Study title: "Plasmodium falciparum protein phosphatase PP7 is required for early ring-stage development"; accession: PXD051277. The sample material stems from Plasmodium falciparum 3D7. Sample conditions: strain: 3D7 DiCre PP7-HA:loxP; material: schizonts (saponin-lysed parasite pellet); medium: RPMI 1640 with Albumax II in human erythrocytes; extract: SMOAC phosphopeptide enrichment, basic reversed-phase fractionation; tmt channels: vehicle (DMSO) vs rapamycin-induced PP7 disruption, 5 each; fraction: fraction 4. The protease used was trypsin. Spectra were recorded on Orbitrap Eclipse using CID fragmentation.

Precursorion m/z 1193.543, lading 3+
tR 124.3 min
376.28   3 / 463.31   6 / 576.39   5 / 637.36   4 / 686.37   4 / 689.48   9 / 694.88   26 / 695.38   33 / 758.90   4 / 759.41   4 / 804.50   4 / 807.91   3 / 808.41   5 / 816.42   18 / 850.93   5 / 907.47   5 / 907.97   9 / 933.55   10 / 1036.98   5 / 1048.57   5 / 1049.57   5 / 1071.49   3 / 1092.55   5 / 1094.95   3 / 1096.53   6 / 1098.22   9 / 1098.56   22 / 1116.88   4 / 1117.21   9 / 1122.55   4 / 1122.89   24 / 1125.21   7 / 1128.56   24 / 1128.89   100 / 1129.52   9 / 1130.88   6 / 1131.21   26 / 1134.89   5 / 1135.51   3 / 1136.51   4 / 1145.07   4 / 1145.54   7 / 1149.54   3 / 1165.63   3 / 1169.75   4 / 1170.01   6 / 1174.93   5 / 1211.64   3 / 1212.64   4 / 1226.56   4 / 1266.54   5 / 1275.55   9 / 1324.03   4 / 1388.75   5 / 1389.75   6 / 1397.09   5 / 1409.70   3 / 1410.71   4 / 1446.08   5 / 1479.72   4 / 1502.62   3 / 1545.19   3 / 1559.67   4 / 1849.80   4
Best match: (tmt)-K(tmt)ESLENNDGADS(ph)IC(cam)S(ph)EYDEDILSK(tmt)
Match probability: 0.99
Mods: a TMT 6/10/11-plex tag on the N-terminus, a TMT 6/10/11-plex tag on K1, phosphorylation on S12, carbamidomethylation on C14, phosphorylation on S15 and a TMT 6/10/11-plex tag on K24
Calculated mass: 3577.6029 Da
Bonds covered: 12 of 23
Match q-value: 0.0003
Organism: Plasmodium falciparum
Order taken from the database: K1-N7, G9-A10, S12-E16
Ion assignments: {"376.28": "y1", "463.31": "y2", "576.39": "y3", "637.36": "b7++", "686.37": "b8-NH3++", "689.48": "y4", "694.88": "b8++", "695.38": "b8++ isotope", "758.90": "b10++", "759.41": "b10++ isotope", "804.50": "y5", "807.91": "b11-NH3++", "808.41": "b11-NH3++ isotope", "816.42": "b11++", "850.93": "b12-H3PO4++", "907.47": "b13-H3PO4++", "907.97": "b13-H3PO4++ isotope", "933.55": "y6", "1048.57": "y7", "1049.57": "y7 isotope", "1135.51": "b16-H3PO4++", "1211.64": "y8", "1212.64": "y8 isotope", "1388.75": "b8", "1389.75": "b8 isotope", "1409.70": "y10-H3PO4", "1410.71": "y10-H3PO4 isotope", "1849.80": "y13-H3PO4"}